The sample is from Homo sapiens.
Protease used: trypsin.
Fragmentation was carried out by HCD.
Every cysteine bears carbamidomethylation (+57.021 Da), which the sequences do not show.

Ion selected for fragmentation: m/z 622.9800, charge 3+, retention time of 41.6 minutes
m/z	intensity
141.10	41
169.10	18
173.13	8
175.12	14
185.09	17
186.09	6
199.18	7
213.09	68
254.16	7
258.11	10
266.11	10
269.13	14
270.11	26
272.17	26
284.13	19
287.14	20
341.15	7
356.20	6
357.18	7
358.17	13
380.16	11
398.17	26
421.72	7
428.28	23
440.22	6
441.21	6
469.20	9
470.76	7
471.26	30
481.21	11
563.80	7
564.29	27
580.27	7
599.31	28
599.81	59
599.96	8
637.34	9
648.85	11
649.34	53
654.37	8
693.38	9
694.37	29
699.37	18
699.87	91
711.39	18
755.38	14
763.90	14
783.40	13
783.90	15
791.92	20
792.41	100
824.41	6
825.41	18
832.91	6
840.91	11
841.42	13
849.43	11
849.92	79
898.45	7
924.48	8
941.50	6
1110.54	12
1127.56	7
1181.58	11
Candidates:
1. APDGQTVAGEVMGPQ(deam)RPR | very high
PTMs: deamidation on Q15
Molecular formula: C77H127N25O27S
Calculated mass: 1865.9054 Da
Share of listed intensity explained: 84%
Cleavages seen: 15 of 17
Protein match: WD repeat-containing protein 44 (WDR44, Q5JSH3)
Protein positions: 324-341
Organism: Homo sapiens
Measured neutral mass: 1865.918 Da
Order not fixed by the main ion series: G9-E10, P14-Q15
Fragment annotation: [(175.12, "y1"), (272.17, "y2"), (428.28, "y3"), (654.37, "y5"), (711.39, "y6"), (356.20, "y6++"), (421.72, "y7++"), (941.50, "y8"), (471.26, "y8++"), (1127.56, "y10"), (564.29, "y10++"), (599.81, "y11++"), (649.34, "y12++"), (699.87, "y13++"), (763.90, "y14++"), (792.41, "y15++"), (849.92, "y16++"), (898.45, "y17++"), (169.10, "b2"), (284.13, "b3"), (341.15, "b4"), (469.20, "b5"), (254.16, "y2-H2O"), (637.34, "y5-NH3"), (694.37, "y6-NH3"), (825.41, "y7-NH3"), (924.48, "y8-NH3"), (1110.54, "y10-NH3"), (1181.58, "y11-NH3"), (755.38, "y14-NH3++"), (783.40, "y15-H2O++"), (783.90, "y15-NH3++"), (840.91, "y16-H2O++"), (266.11, "b3-H2O"), (141.10, "a2"), (441.21, "a5"), (185.09, "internal PD-CO"), (186.09, "internal GQ"), (213.09, "internal PD"), (258.11, "internal AGE"), (269.13, "internal GQT-H2O"), (270.11, "internal PDG"), (287.14, "internal GQT"), (357.18, "internal VAGE"), (398.17, "internal PDGQ"), (841.42, "y16-H2O++ 13C")]